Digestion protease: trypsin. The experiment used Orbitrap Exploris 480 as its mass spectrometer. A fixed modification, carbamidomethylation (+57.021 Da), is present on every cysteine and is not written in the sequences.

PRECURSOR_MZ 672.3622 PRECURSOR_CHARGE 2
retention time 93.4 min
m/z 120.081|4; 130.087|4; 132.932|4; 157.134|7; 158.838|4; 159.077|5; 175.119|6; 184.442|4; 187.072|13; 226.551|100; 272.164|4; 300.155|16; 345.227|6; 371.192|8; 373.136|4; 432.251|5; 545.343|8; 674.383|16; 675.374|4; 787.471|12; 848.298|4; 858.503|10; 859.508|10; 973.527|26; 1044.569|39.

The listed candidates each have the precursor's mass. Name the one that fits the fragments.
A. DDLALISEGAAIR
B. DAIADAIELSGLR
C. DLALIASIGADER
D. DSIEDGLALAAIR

DAIADAIELSGLR, candidate B. Matching b and y ions: 1 for A, 12 for B, 3 for C and 1 for D.

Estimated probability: 99%
Fragment matches: a2 159.08 | y1 175.12 | b2 187.07 | a3 272.16 | b3 300.16 | y3 345.23 | b4 371.19 | y4 432.25 | y5 545.34 | y6 674.38 | y7 787.47 | y8 858.50 | y8 isotope 859.51 | y9 973.53 | y10 1044.57